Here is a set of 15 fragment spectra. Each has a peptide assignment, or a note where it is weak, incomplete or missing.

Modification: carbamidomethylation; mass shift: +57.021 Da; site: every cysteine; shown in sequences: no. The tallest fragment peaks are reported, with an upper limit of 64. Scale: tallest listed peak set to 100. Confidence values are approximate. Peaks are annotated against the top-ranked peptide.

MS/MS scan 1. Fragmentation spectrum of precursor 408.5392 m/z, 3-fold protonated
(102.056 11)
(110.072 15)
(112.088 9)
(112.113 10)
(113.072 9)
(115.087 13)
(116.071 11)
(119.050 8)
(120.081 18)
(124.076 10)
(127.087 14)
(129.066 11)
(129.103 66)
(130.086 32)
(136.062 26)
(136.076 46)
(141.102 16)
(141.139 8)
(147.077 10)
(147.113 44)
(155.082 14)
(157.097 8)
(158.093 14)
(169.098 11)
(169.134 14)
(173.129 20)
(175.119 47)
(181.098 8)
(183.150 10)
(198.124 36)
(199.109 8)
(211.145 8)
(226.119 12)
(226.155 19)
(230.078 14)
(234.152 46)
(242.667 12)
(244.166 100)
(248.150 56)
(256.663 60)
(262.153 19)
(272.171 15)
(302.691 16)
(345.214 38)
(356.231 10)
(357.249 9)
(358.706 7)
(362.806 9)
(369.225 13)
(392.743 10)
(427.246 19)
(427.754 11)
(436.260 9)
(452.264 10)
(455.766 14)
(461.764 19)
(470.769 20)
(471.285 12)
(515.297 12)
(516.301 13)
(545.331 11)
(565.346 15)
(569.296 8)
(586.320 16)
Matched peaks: 129.103 is y_1-18 | 130.086 is y_1-17 | 147.113 is y_1 | 169.098 is b_2-17 | 226.155 is y_2-18 | 244.166 is y_2 | 357.249 is y_3 | 569.296 is y_5-17 | 586.320 is y_5
Putative peptide: KGTGT[Phospho]LDNLPK, 70%; or KGT[Phospho]GTLDNLPK, 30%

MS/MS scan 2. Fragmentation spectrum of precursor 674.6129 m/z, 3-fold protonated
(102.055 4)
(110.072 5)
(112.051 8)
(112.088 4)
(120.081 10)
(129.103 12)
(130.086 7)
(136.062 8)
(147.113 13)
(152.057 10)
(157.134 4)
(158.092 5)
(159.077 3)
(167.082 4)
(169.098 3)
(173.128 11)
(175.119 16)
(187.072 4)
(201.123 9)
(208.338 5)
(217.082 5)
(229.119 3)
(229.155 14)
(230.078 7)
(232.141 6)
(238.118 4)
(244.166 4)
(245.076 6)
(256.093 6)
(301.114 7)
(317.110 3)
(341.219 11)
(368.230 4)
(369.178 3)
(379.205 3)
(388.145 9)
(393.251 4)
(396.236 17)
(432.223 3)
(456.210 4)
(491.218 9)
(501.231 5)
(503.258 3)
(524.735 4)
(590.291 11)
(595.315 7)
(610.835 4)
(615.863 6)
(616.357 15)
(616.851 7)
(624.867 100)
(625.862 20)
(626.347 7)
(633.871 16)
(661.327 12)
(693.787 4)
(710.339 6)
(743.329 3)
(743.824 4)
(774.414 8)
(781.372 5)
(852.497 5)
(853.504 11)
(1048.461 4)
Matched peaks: 102.055 is E immonium | 120.081 is F immonium | 129.103 is y_1-18 | 130.086 is y_1-17 | 147.113 is y_1 | 173.128 is a_2 | 201.123 is b_2 | 229.155 is y_2-17 | 393.251 is y_3 | 501.231 is b_5 | 595.315 is y_5 | 710.339 is y_6 | 781.372 is y_7
Putative peptide: LSDNAIDETS[Phospho]DADSDFVK, 50%; or LSDNAIDET[Phospho]SDADSDFVK, 40%

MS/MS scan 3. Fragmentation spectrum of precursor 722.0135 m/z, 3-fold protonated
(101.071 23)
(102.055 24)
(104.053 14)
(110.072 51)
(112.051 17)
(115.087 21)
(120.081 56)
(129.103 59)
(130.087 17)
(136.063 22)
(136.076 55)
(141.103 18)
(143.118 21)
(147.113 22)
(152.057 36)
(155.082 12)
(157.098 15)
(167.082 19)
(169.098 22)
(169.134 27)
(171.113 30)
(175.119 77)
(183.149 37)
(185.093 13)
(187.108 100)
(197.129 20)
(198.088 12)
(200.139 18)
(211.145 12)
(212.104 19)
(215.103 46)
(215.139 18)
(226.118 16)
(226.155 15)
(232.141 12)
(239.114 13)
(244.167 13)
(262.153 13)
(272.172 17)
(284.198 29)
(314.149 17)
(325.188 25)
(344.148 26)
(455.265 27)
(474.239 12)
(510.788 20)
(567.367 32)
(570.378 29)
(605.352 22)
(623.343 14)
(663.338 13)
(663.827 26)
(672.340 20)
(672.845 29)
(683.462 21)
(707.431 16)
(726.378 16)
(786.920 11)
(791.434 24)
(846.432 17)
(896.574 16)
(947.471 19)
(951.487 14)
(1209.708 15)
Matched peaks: 102.055 is E immonium | 175.119 is y_1 | 187.108 is a_2 | 200.139 is y_3-17^2+ | 215.103 is b_2 | 344.148 is b_3 | 570.378 is y_5 | 605.352 is y_12^2+ | 683.462 is y_6 | 896.574 is y_9 | 1209.708 is y_12
Putative peptide: DVEIS[Phospho]SDEPSEGGVIGPLKR, 55%; or DVEISS[Phospho]DEPSEGGVIGPLKR, 30%

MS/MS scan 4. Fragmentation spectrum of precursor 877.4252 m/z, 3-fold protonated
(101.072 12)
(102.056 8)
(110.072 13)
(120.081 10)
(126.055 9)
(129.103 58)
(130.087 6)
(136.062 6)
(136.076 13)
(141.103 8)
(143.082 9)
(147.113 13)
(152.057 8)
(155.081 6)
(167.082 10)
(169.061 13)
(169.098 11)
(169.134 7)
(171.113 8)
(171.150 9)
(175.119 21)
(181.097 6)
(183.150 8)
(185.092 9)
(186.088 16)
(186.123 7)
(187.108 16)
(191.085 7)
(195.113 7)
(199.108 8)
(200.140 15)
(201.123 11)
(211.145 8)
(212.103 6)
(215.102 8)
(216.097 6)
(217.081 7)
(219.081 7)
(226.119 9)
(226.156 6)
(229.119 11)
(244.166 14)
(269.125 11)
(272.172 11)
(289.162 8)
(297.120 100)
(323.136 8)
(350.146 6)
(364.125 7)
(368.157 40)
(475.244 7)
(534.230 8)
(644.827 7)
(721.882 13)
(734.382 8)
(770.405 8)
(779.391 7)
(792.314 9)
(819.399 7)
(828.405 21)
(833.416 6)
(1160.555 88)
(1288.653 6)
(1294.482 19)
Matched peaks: 129.103 is y_1-18 | 130.087 is y_1-17 | 147.113 is y_1 | 187.108 is a_2 | 215.102 is b_2 | 475.244 is y_10^2+ | 721.882 is y_15^2+ | 770.405 is y_16^2+
Putative peptide: DVDT[Phospho]PLSSPVPPPLADNTAASASTVK, 35%; or DVDTPLSS[Phospho]PVPPPLADNTAASASTVK, 15%; or DVDTPLS[Phospho]SPVPPPLADNTAASASTVK, 5%; or none of these, 45%

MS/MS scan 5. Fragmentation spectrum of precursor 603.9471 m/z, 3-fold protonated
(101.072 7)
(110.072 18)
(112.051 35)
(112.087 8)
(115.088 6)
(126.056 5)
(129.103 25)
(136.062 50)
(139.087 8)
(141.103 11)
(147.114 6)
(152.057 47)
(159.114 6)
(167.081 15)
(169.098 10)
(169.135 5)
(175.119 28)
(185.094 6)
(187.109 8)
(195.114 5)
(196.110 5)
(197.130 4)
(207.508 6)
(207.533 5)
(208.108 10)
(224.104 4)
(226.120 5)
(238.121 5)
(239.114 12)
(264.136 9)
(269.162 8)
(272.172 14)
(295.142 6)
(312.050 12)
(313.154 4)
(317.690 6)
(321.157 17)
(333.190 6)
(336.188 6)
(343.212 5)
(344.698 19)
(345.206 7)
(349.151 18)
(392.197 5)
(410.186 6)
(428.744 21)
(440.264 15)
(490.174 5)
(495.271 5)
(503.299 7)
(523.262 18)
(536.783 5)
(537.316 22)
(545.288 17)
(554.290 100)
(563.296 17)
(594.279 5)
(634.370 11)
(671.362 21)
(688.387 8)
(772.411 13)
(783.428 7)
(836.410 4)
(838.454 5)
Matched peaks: 101.072 is Q immonium | 110.072 is H immonium | 112.087 is R-17 immonium | 175.119 is y_1 | 239.114 is b_2 | 269.162 is y_5^2+ | 317.690 is y_6^2+ | 343.212 is y_3 | 410.186 is b_4 | 440.264 is y_4 | 495.271 is a_5 | 523.262 is b_5 | 537.316 is y_5 | 634.370 is y_6
Putative peptide: THGNLPSQSSS[Phospho]PPPPAR, 50%; or THGNLPSQSS[Phospho]SPPPPAR, 20%; or THGNLPSQS[Phospho]SSPPPPAR, 20%; or THGNLPS[Phospho]QSSSPPPPAR, 10%

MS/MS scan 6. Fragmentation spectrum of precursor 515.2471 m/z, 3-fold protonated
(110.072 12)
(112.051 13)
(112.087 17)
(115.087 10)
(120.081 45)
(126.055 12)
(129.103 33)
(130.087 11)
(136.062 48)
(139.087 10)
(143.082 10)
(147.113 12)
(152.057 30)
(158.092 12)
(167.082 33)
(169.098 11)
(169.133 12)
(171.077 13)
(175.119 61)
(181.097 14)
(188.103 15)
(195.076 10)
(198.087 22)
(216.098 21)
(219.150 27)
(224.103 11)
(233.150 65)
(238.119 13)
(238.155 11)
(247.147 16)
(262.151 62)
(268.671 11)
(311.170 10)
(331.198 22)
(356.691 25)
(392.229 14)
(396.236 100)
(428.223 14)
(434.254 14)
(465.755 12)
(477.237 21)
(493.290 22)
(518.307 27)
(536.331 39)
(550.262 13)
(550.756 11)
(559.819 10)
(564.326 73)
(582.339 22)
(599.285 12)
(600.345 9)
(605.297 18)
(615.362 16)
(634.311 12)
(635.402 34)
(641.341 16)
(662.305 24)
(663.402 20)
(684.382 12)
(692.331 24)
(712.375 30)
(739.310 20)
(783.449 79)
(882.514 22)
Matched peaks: 112.087 is R-17 immonium | 158.092 is y_1-17 | 175.119 is y_1 | 262.151 is y_2 | 428.223 is b_4-98 | 477.237 is y_4 | 605.297 is y_5 | 641.341 is b_6-98 | 692.331 is y_6 | 739.310 is b_6
Putative peptide: RTST[Phospho]VNLSQSQSR, 40%; or RTS[Phospho]TVNLSQSQSR, 35%; or RT[Phospho]STVNLSQSQSR, 20%

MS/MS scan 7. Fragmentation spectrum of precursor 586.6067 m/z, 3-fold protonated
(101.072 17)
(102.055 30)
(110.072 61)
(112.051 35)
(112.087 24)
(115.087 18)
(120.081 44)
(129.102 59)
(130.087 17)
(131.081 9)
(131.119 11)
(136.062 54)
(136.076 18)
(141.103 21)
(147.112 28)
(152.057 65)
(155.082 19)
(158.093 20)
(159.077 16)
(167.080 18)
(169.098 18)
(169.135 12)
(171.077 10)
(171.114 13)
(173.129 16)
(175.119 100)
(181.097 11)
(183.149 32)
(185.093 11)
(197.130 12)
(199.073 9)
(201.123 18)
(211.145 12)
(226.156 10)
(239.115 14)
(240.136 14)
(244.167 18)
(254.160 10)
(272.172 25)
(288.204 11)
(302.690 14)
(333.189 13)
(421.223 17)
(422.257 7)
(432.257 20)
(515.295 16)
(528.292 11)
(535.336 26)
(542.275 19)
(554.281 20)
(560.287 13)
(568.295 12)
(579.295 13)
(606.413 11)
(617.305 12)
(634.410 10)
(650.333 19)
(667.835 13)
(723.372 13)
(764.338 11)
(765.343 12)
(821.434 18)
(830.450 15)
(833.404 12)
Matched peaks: 102.055 is E immonium | 112.087 is R-17 immonium | 158.093 is y_1-17 | 175.119 is y_1 | 254.160 is b_2 | 422.257 is b_4-98 | 432.257 is y_4 | 515.295 is y_5-64 | 535.336 is b_5-98 | 579.295 is y_5 | 634.410 is b_6-98 | 650.333 is y_6
Putative peptide: RPVS[Phospho]IVESCAM[Oxidation]ASVR, 90%; or RPVSIVES[Phospho]CAM[Oxidation]ASVR, 10%
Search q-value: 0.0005

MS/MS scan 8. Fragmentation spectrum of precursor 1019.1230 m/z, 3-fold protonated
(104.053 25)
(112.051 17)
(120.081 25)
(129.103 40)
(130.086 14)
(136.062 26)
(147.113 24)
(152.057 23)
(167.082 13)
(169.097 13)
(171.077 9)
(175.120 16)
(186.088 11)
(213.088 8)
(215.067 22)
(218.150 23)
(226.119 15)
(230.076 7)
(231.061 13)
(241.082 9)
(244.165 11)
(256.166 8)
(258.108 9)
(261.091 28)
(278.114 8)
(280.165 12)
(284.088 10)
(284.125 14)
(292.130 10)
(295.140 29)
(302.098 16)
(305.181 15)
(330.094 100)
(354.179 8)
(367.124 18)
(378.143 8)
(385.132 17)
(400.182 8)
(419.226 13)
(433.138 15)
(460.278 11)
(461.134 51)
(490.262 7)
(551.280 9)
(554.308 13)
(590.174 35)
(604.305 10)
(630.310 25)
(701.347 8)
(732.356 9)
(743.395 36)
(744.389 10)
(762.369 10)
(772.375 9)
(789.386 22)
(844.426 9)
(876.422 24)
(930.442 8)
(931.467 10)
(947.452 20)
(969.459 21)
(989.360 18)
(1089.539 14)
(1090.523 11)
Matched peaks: 129.103 is y_1-18 | 130.086 is y_1-17 | 147.113 is y_1 | 218.150 is y_2 | 460.278 is y_4 | 743.395 is y_7 | 844.426 is y_8 | 931.467 is y_9 | 1089.539 is y_11
Putative peptide: KTASRDTSILGSTS[Phospho]GQDT[Phospho]GTSTPADLEAK, 10%; or KTASRDTSILGS[Phospho]TSGQDT[Phospho]GTSTPADLEAK, 10%; or KTASRDTS[Phospho]ILGSTSGQDT[Phospho]GTSTPADLEAK, 5%; or KTAS[Phospho]RDTSILGSTSGQDT[Phospho]GTSTPADLEAK, 5%; or none of these, 70%

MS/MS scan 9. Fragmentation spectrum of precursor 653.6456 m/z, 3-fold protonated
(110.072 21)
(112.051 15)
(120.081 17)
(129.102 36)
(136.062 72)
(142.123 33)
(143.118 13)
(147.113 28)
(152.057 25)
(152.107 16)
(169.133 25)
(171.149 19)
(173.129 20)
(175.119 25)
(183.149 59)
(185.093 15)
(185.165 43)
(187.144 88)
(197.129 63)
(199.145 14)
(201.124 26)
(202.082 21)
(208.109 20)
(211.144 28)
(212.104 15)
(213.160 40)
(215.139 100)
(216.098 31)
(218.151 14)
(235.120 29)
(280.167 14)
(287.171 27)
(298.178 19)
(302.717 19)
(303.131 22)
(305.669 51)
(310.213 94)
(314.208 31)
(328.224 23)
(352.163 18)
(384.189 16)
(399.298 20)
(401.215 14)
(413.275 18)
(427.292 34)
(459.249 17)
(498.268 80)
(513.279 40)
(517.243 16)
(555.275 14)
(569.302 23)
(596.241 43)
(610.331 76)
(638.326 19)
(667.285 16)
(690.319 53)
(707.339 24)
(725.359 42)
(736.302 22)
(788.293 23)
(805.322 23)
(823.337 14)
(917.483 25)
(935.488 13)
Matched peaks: 129.102 is y_1-18 | 147.113 is y_1 | 187.144 is a_2 | 197.129 is b_2-18 | 201.124 is y_2-17 | 215.139 is b_2 | 218.151 is y_2 | 280.167 is int. SPL-18 | 287.171 is y_3-98 | 298.178 is int. SPL | 303.131 is int. TNS | 310.213 is b_3-18 | 314.208 is int. TLV | 328.224 is b_3 | 399.298 is a_4 | 401.215 is y_4-98 | 413.275 is int. TLVV | 427.292 is b_4 | 498.268 is y_5-98 | 517.243 is y_10-98^2+ | 569.302 is y_6-98 | 596.241 is y_5 | 667.285 is y_6 | 736.302 is y_7-98 | 823.337 is y_8-98
Putative peptide: LTLVVTNSPLSS[Phospho]APNS[Phospho]AK, 65%; or LTLVVTNSPLS[Phospho]SAPNS[Phospho]AK, 25%

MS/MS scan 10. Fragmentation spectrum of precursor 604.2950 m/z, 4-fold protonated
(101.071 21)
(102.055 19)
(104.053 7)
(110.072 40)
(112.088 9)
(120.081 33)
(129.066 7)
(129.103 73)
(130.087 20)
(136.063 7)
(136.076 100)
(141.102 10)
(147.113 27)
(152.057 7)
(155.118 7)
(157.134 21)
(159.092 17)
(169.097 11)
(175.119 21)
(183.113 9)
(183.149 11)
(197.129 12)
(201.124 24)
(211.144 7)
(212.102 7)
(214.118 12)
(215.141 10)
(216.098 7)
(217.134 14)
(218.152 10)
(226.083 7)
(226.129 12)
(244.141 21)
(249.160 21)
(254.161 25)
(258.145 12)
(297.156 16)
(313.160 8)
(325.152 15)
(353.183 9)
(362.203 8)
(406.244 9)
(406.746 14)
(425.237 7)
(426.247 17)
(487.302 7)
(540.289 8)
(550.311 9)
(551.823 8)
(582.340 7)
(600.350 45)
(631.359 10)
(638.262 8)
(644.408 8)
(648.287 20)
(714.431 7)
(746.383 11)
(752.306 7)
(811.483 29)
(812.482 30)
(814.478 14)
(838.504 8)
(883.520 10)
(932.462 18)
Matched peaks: 101.071 is Q immonium | 102.055 is E immonium | 112.088 is R-17 immonium | 120.081 is F immonium | 129.103 is y_1-18 | 130.087 is y_1-17 | 136.076 is Y immonium | 147.113 is y_1 | 226.129 is b_2-18 | 244.141 is b_2 | 258.145 is y_2-17 | 313.160 is b_3-98 | 362.203 is y_3 | 426.247 is b_4-98 | 540.289 is b_5-98 | 551.823 is y_10^2+ | 600.350 is y_11^2+ | 638.262 is b_5 | 752.306 is b_6
Putative peptide: RSS[Phospho]INNENGYPFGRPVLASQK, 70%; or RS[Phospho]SINNENGYPFGRPVLASQK, 20%

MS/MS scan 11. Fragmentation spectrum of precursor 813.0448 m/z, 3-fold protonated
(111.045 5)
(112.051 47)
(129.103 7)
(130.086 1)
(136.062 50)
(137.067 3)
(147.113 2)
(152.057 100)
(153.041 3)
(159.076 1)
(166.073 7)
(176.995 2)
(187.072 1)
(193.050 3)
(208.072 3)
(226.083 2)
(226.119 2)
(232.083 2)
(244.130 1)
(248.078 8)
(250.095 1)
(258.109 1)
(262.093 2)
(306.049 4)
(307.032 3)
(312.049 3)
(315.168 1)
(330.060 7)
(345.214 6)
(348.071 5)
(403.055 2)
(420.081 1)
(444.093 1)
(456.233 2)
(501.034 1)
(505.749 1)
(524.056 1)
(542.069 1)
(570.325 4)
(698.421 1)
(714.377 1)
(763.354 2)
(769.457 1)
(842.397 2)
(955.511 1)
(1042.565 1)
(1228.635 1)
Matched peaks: 129.103 is y_1-18 | 130.086 is y_1-17 | 147.113 is y_1 | 226.119 is b_2-18 | 244.130 is b_2 | 315.168 is b_3 | 345.214 is y_3 | 505.749 is b_12-98^2+ | 570.325 is y_5 | 698.421 is y_6 | 769.457 is y_7 | 842.397 is b_10-98 | 1042.565 is y_10
Putative peptide: KDAAASGTAS[Phospho]PATGESGEAKPQPTK, 65%; or KDAAAS[Phospho]GTASPATGESGEAKPQPTK, 15%; or KDAAASGT[Phospho]ASPATGESGEAKPQPTK, 5%; or none of these, 15%

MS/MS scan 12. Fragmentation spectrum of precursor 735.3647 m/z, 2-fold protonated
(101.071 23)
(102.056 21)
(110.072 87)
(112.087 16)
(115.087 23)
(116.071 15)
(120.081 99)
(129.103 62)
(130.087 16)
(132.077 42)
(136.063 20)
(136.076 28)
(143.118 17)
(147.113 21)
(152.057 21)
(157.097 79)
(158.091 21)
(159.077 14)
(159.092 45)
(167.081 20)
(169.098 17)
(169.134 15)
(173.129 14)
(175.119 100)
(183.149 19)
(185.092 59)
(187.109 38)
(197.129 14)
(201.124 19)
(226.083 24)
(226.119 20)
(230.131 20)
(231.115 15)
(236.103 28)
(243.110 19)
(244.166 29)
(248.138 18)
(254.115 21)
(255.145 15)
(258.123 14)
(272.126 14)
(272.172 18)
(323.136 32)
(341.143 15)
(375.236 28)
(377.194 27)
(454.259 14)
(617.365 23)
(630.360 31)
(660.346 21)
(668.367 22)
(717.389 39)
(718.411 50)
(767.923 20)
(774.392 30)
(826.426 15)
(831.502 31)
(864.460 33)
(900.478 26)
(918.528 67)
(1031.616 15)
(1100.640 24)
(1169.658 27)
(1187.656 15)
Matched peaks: 102.056 is E immonium | 112.087 is R-17 immonium | 157.097 is a_2 | 158.091 is y_1-17 | 167.081 is b_2-18 | 175.119 is y_1 | 185.092 is b_2 | 254.115 is b_3-18 | 272.126 is b_3 | 341.143 is b_4-98 | 375.236 is y_3 | 617.365 is y_5 | 718.411 is y_6 | 831.502 is y_7 | 918.528 is y_8 | 1031.616 is y_9 | 1100.640 is y_10-98 | 1187.656 is y_11-98
Putative peptide: SPSS[Phospho]LSLTLESLR, 90%; or SPS[Phospho]SLSLTLESLR, 5%
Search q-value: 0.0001

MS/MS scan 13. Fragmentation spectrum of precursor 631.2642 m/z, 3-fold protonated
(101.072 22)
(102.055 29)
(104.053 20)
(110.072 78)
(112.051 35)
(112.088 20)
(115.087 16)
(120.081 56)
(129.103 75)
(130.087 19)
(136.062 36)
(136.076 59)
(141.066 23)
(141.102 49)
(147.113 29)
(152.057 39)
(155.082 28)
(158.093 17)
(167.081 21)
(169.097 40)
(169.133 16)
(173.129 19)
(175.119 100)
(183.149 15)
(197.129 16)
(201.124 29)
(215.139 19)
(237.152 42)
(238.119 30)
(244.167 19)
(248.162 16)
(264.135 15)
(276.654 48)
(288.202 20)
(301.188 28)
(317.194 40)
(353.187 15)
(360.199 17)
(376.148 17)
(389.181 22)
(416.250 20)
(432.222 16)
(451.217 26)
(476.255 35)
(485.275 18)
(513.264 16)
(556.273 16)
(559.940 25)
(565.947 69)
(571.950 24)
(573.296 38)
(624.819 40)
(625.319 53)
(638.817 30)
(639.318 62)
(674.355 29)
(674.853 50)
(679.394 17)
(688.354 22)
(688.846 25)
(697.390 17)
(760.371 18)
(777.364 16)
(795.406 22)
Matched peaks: 112.088 is R-17 immonium | 120.081 is F immonium | 136.076 is Y immonium | 158.093 is y_1-17 | 175.119 is y_1 | 317.194 is y_3 | 432.222 is y_4 | 795.406 is y_7
Putative peptide: RRSS[Phospho]TFS[Phospho]DYSLDAAR, 20%; or RRS[Phospho]STFS[Phospho]DYSLDAAR, 15%; or RRSST[Phospho]FS[Phospho]DYSLDAAR, 10%; or RRS[Phospho]S[Phospho]TFSDYSLDAAR, 5%; or none of these, 50%

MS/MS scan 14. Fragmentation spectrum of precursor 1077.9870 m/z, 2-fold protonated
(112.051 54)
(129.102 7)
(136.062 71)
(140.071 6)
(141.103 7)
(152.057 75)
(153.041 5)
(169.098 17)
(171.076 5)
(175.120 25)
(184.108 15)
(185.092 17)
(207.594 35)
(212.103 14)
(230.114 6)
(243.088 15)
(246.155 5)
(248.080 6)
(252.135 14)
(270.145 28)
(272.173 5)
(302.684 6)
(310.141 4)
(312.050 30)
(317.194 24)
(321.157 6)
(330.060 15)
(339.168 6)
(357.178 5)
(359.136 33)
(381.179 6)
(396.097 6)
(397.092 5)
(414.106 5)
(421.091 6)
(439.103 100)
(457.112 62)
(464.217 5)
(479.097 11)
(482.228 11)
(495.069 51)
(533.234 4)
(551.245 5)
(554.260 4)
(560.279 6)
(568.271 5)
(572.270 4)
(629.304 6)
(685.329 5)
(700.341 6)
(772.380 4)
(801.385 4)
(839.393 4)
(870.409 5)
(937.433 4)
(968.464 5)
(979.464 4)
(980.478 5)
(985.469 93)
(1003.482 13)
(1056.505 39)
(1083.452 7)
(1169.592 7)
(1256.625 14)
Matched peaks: 175.120 is y_1 | 212.103 is b_2-18 | 230.114 is b_2 | 246.155 is y_2 | 252.135 is int. TPA-18 | 270.145 is int. TPA | 310.141 is b_3-17 | 317.194 is y_3 | 357.178 is int. PATS | 381.179 is b_4-17 | 482.228 is b_5-17 | 560.279 is y_5 | 568.271 is b_6-18 | 572.270 is int. PATSSQ | 629.304 is y_6-98 | 700.341 is y_7-98 | 801.385 is b_8 | 870.409 is b_9-18 | 985.469 is y_10-98 | 1056.505 is y_11-98 | 1083.452 is y_10 | 1169.592 is b_12 | 1256.625 is b_13
Putative peptide: QTPATSSQSLAPSTAS[Phospho]QDAAR, 80%; or QTPATSSQSLAPS[Phospho]TASQDAAR, 20%

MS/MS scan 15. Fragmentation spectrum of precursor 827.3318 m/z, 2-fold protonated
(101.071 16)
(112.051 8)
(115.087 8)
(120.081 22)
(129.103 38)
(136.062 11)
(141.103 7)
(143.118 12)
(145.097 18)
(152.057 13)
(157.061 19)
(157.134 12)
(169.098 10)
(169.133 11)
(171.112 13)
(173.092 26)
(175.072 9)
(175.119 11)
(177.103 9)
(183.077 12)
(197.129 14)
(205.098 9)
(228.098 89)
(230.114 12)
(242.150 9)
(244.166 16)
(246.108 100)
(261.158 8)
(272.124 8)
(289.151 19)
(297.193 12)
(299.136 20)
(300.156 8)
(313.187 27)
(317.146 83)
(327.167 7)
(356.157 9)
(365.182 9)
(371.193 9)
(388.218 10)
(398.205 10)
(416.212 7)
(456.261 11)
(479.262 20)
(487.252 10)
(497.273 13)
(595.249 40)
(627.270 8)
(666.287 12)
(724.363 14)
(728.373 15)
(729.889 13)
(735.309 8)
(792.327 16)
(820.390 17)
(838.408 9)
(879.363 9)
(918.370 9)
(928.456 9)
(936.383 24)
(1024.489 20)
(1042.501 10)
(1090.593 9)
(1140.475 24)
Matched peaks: 120.081 is F immonium | 129.103 is y_1-18 | 141.103 is int. AP-28 | 143.118 is int. AV-28 | 157.061 is b_2-18 | 169.098 is int. AP | 171.112 is int. AV | 175.072 is b_2 | 177.103 is int. GF-28 | 205.098 is int. GF | 228.098 is b_3-18 | 230.114 is int. SAA | 242.150 is int. AAV | 244.166 is y_2 | 246.108 is b_3 | 289.151 is a_4 | 299.136 is b_4-18 | 313.187 is y_3-98 | 317.146 is b_4 | 388.218 is a_5 | 398.205 is b_5-18 | 416.212 is b_5 | 497.273 is y_5-98 | 595.249 is y_5 | 666.287 is y_6 | 735.309 is y_7-98 | 792.327 is y_8-98 | 879.363 is y_9-98 | 936.383 is y_10-98 | 1140.475 is y_12-98
Putative peptide: SSAAVGFGSGS[Phospho]APSS[Phospho]PK, 85%; or SSAAVGFGS[Phospho]GSAPSS[Phospho]PK, 10%

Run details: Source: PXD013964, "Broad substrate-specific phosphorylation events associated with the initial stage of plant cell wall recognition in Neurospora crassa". Sample from Neurospora crassa. The proteins had been digested by trypsin. The mass spectrometer was Q Exactive.